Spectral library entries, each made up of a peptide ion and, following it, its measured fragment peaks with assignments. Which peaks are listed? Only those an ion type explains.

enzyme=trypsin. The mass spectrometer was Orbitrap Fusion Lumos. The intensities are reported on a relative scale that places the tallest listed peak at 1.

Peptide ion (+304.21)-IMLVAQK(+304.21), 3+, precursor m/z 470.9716
* 200.102[0.02] internal AQ
* 226.163[0.02] y_1²⁺
* 281.679[0.08] y_2-NH3²⁺
* 290.193[0.02] y_2²⁺
* 305.213[0.10] whole tag
* 325.710[0.01] y_3²⁺
* 390.303[0.08] a_1
* 418.298[0.40] b_1
* 451.320[0.61] y_1
* 521.343[0.02] a_2
* 549.338[1.00] b_2
* 561.369[0.04] y_2-H2O
* 562.352[0.21] y_2-NH3
* 579.377[0.21] y_2
* 633.385[0.04] y_3-NH3
* 634.429[0.12] a_3
* 650.415[0.28] y_3
* 662.422[0.99] b_3
* 733.495[0.02] a_4
* 749.483[0.02] y_4
* 761.490[0.18] b_4
* 832.530[0.03] b_5
How sure: secure, 99%

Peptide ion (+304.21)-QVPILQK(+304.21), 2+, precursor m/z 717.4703
* 211.145[0.02] internal PI
* 305.214[0.16] whole tag
* 324.229[0.03] internal PIL
* 405.278[0.12] a_1
* 433.273[0.92] b_1
* 451.320[0.34] y_1
* 451.805[0.03] y_5²⁺
* 452.287[0.04] internal PILQ
* 504.347[0.23] a_2
* 532.341[0.85] b_2
* 561.370[0.03] y_2-H2O
* 562.353[0.04] y_2-NH3
* 579.379[0.26] y_2
* 629.395[0.03] b_3
* 692.462[0.33] y_3
* 708.958[0.04] precursor-NH3²⁺
* 714.484[0.07] a_4
* 742.475[0.31] b_4
* 805.545[0.05] y_4
* 827.571[0.02] a_5
* 855.562[0.19] b_5
* 885.579[0.02] y_5-NH3
* 902.598[1.00] y_5
* 983.623[0.10] b_6
* 1001.667[0.20] y_6
How sure: secure, 99%